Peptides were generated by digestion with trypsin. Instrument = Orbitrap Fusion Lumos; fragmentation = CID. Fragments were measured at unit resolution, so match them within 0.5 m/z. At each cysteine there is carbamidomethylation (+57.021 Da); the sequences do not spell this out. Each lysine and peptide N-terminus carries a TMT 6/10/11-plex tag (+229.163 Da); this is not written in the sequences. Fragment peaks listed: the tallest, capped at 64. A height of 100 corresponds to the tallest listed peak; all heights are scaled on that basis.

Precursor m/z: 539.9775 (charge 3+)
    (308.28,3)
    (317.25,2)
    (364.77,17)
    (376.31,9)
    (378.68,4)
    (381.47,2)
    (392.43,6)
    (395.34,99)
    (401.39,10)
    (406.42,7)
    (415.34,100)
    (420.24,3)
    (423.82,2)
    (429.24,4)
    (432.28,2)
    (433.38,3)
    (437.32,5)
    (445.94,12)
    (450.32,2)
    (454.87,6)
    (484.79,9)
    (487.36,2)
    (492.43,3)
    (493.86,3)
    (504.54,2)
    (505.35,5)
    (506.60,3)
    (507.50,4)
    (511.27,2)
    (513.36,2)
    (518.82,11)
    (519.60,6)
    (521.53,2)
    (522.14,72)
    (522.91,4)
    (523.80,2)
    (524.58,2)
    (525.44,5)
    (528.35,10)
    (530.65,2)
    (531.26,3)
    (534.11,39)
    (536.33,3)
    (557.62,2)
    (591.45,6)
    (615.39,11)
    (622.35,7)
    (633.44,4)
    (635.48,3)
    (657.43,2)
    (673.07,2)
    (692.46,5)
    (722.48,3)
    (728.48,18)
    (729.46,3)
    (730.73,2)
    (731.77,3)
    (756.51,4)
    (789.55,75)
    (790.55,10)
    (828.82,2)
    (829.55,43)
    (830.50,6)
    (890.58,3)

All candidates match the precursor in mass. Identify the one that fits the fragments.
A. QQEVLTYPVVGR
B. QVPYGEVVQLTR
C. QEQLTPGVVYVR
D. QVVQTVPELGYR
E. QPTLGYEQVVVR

The peptide is QEQLTPGVVYVR (C).

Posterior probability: 99%
Matched peaks:
y_3 437.32
y_4 536.33
y_5 635.48
y_6 692.46
y_7 789.55
y_7²⁺ 395.34
y_8 890.58
y_8²⁺ 445.94
b_2 487.36
b_3 615.39
b_4 728.48
b_4²⁺ 364.77
b_5 829.55
b_5²⁺ 415.34
b_9²⁺ 591.45
b_11²⁺ 722.48
y_3-NH3 420.24
prec-H2O³⁺ 534.11
b_4+i 729.46
y_7+i 790.55
b_5+i 830.50